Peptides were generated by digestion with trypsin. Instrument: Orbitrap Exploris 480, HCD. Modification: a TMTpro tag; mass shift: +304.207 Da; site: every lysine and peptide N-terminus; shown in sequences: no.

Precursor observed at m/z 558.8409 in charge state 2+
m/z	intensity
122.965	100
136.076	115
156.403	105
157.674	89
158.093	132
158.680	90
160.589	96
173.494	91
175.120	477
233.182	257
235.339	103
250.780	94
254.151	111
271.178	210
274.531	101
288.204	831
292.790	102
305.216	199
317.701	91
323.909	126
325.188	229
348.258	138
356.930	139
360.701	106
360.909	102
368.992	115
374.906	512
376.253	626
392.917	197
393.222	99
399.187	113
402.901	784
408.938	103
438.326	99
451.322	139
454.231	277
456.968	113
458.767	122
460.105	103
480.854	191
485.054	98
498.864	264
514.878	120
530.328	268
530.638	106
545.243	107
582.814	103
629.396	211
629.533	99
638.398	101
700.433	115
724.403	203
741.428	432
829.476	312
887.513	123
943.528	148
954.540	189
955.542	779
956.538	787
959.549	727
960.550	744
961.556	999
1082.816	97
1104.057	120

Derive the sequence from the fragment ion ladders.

Precursor: m/z 558.8409; charge: 2+; neutral mass: 1115.667 Da.

Stepping through the y ions from the C-terminus, beginning from water plus a proton (19.018):
y1 175.120: +156.102 = R
y2 288.204: +113.084 = L/I
y(n) 741.428: +453.224 = a stretch that the mass alone does not identify
Subtract the last y ion from the whole peptide (MH+): 375.25 = A with the terminal +304.21

Beginning at a proton (1.007), read the b ions from the N-terminus:
b1 376.253: +375.246 = A with the terminal +304.21
b3 530.328: +154.075 = a gap that fits G + P (order open)
b4 629.396: +99.068 = V
b5 700.433: +71.037 = A
b6 829.476: +129.043 = E
(MH+ - H2O) less the final b ion: 269.19 = a gap that fits L/I + R (order open)

Combined: A<154.075>VAELR. These steps give only the mass of each gap. Read L as L or I.

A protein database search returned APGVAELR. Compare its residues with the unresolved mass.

154.075: PG, 154.074 by calculation
Peptide mass: 1115.662 Da (calculated).

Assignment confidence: very strong
Peaks accounted for: 175.120 -> y(1) +R, 288.204 -> y(2) +L, 741.428 -> y(7), 376.253 -> b(1) +A, 530.328 -> b(3) +PG, 629.396 -> b(4) +V, 700.433 -> b(5) +A, 829.476 -> b(6) +E, 158.093 -> y(1)-NH3, 271.178 -> y(2)-NH3, 724.403 -> y(7)-NH3, 348.258 -> a(1), 254.151 -> int PGV, 325.188 -> int PGVA, 454.231 -> int PGVAE, 305.216 -> tag ion